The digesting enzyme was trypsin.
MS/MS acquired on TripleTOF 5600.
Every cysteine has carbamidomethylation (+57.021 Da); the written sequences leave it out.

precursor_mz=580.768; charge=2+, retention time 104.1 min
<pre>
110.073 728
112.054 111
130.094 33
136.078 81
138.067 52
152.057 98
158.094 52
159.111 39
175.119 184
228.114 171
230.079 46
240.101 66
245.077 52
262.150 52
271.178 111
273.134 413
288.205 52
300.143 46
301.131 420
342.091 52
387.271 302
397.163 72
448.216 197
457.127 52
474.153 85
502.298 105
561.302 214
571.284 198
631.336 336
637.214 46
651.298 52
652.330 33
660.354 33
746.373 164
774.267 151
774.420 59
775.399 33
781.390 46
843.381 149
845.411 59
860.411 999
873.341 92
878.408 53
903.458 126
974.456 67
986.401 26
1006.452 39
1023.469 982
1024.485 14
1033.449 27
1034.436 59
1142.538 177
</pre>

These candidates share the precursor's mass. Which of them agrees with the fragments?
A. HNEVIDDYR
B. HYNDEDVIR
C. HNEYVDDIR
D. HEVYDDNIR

B, sequence HYNDEDVIR. How many b and y ions match? 2 for A, 11 for B, 4 for C and 4 for D.

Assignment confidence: 0.99
Fragment annotation: 110.073 [Imm-H], 136.078 [Imm-Y], 158.094 [y_1-NH3], 175.119 [y_1], 230.079 [int. ND], 245.077 [int. DE], 271.178 [y_2-NH3], 273.134 [a_2], 288.205 [y_2], 301.131 [b_2], 387.271 [y_3], 397.163 [b_3-H2O], 502.298 [y_4], 631.336 [y_5], 746.373 [y_6], 774.267 [b_6], 843.381 [y_7-NH3], 860.411 [y_7], 873.341 [b_7], 1006.452 [y_8-NH3], 1023.469 [y_8]